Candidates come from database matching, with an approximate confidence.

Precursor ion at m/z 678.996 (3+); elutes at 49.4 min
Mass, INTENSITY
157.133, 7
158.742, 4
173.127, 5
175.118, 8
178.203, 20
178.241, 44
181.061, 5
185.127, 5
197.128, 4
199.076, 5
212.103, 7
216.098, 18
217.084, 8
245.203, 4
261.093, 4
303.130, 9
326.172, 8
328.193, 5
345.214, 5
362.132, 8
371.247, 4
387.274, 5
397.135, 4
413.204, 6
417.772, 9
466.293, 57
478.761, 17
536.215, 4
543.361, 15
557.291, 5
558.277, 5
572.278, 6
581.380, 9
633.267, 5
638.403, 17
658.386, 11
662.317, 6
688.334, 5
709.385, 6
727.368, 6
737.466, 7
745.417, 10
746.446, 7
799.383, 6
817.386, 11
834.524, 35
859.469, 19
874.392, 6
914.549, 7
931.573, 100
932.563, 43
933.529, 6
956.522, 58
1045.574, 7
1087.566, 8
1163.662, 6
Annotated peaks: {"a2": 157.133, "y1": 175.118, "b2": 185.127, "y3": 387.274, "y9^2+": 478.761, "y5": 543.361, "y6": 658.386, "y7": 745.417, "b8": 817.386, "y8": 859.469, "y9": 956.522, "y10": 1087.566}
Assignment: ALMESDLGMMPNSDGVVIR (almost certain)
PTMs: none; Elemental formula: C84H143N23O29S3; Calculated monoisotopic mass: 2033.9584 Da; Share of listed intensity explained: 24%; Bonds covered: 10 of 18; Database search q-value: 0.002; Protein match: Uncharacterized protein (I4F81_009579, A0ACC3CAV0); Observed mass: 2033.966 Da
Apparently also in the isolation window: SQSPIDVM(ox)MTPPVGPLPVR, 3+, precursor 679.69. Ions: b2 216.098, b3 303.130, y5 581.380, y7 737.466, y8 834.524, b8 874.392, y9 931.573, y11 1163.662

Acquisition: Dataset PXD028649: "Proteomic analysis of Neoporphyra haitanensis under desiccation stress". The biological source of the sample is Pyropia haitanensis. Experimental condition: material: thalli; treatment: hydrated (control). Proteolysis was carried out with trypsin. Instrument and fragmentation method: Orbitrap Fusion Lumos, HCD.